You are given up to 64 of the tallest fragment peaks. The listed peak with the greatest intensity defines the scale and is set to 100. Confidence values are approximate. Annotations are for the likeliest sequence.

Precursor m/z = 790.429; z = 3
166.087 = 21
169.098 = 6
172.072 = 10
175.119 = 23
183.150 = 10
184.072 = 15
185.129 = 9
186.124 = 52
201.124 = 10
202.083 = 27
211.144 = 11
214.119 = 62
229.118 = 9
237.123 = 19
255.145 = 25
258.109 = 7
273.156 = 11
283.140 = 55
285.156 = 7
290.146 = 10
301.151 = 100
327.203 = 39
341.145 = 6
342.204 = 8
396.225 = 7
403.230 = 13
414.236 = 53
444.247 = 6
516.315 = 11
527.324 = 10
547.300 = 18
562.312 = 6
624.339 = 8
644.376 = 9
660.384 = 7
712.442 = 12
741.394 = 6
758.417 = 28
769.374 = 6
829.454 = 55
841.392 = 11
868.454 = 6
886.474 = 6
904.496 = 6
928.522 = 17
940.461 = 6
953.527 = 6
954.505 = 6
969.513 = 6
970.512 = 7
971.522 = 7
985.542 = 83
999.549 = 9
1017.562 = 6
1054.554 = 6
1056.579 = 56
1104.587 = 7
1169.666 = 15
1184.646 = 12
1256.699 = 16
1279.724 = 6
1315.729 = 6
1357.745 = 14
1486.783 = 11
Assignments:
  175.119 y1 +R
  290.146 y2 +D
  403.230 y3 +L
  516.315 y4 +L
  644.376 y5 +Q
  758.417 y6 +N
  829.454 y7 +A
  928.522 y8 +V
  985.542 y9 +G
  1056.579 y10 +A
  1169.666 y11 +L
  1256.699 y12 +S
  1357.745 y13 +T
  1486.783 y14 +E
  202.083 b2 +[+43.0058]-GT
  301.151 b3 +V
  414.236 b4 +L
  527.324 b5 +L
  741.394 y6-NH3
  969.513 y18-H2O(2+)
  184.072 b2-H2O
  283.140 b3-H2O
  396.225 b4-H2O
  624.339 b6-H2O
  273.156 a3
  185.129 internal-LA
  201.124 internal-TV
  229.118 internal-LD
  258.109 internal-QE
  285.156 internal-VAN
  342.204 internal-LLD
Match: [+43.0058]-GTVLLDLQETSLAGVANQLLDR [99%]
Modified residues: carbamylation on the N-terminus | Formula: C101H173N29O36 | Bond coverage: 18 of 21 | Protein match: Band 3 anion transport protein (SLC4A1, P02730) | Neutral mass: 2368.265 Da

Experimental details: This sample is of Homo sapiens origin. The sample: material: high-grade serous ovarian tumour tissue; clinical group: high-grade serous ovarian cancer. Enzyme: trypsin. The method of fragmentation was HCD.